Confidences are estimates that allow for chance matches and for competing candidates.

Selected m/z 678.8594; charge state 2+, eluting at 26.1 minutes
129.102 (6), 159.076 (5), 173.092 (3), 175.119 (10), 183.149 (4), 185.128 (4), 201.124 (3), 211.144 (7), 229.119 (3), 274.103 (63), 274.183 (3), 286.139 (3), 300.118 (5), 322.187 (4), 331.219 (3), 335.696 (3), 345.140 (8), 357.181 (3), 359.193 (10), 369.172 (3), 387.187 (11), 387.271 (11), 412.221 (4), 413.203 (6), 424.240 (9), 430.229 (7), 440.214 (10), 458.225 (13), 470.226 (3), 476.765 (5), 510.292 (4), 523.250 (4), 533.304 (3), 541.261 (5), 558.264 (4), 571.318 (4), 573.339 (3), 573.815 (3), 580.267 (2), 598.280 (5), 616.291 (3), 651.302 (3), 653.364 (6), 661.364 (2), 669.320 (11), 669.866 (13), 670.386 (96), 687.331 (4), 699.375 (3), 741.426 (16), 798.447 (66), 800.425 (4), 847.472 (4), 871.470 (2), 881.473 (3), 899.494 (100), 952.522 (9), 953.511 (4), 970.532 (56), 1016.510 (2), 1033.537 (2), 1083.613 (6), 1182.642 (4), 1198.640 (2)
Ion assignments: 899.494: y9 | 670.386: y6 | 798.447: y8 | 274.103: b3 | 970.532: y10 | 741.426: y7 | 458.225: b5 | 387.187: b4 | 669.320: b8-H2O | 387.271: y3 | 440.214: b5-H2O | 359.193: a4 | 952.522: y10-H2O | 430.229: a5 | 1083.613: y11 | 653.364: y6-NH3 | 159.076: b2 | 541.261: b6-H2O | 598.280: b7-H2O | 476.765: y10-H2O++ | 687.331: b8 | 185.128: internal-LA | 953.511: y10-NH3 | 286.139: internal-GDL | 173.092: internal-AT | 229.119: internal-DL | 201.124: internal-DL-CO | 573.339: y5 | 533.304: y11-H2O++ | 616.291: b7 | 1198.640: y12
ID: TGDLATGAPGEIRV - 0.99
PTMs: none | Molecular formula: C57H97N17O21 | Theoretical neutral mass: 1355.7045 Da | Backbone bonds with an ion: 9 of 13 | From protein: 3-isopropylmalate dehydrogenase (leuB, B2UQ84) | Protein positions: 343-356 | Organism: Akkermansia muciniphila | Neutral mass: 1355.704 Da | Order not fixed by the main ion series: T1-G2, G10-E11, I12-V14

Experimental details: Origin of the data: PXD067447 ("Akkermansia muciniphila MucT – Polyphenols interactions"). The sample under study is from Akkermansia muciniphila ATCC BAA-835. The study examines how the gut bacterium Akkermansia muciniphila MucT adapts at the proteome level to dietary proanthocyanidins, with attention to iron acquisition and xenosiderophore uptake. Cultures were grown in basal medium with cranberry PACs, grape skin PACs, urolithin A or a vehicle control, in triplicate, and harvested after 12 and 21 hours. The sample: strain: MucT (ATCC BAA-835); material: cells; medium: basal medium; treatment: vehicle control; time: 12 h. The proteins underwent trypsin digestion. Fragmentation by HCD; spectra measured on Orbitrap Exploris 480.